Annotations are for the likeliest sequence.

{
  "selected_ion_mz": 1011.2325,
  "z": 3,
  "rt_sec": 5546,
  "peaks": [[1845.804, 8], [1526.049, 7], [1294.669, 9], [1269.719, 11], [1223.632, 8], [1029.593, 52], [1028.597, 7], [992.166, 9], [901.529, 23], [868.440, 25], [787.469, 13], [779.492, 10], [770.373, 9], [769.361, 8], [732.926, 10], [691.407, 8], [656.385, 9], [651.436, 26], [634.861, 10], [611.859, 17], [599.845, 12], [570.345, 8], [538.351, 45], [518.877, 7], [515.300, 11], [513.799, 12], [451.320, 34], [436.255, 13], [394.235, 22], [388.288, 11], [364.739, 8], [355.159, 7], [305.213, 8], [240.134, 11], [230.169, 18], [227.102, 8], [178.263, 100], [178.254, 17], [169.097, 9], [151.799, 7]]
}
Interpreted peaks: int(PAA) 240.134, whole tag 305.213, y1 451.320, b6++ 515.300, y2 538.351, b9++ 634.861, y3 651.436, b10++ 691.407, b11-H2O++ 732.926, y4 779.492, b5 901.529, b6 1029.593, y8 1223.632, y9 1294.669
Top hit: [Acetyl]-SLPEK[TMTpro]QPAALTAALAAEDEQLSK[TMTpro]
ID confidence: good
Could also be: -
Modified residues: acetylation on the N-terminus, a TMTpro tag on K5 and a TMTpro tag on K23
Formula: C121[13C]14H225N29[15N]4O44
Monoisotopic mass: 3030.6734 Da
Explained intensity: 41%
Bond coverage: 10 of 22
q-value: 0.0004
Stretches of unproven order: S1-K5, P7-A9, T11-L14, A16-E19

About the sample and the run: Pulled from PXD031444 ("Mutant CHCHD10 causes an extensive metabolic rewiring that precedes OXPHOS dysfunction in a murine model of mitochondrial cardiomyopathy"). The sample was prepared from Mus musculus. Sample conditions: material: heart. Proteins were proteolysed with trypsin. MS instrument: Orbitrap Fusion Lumos | fragmentation: HCD.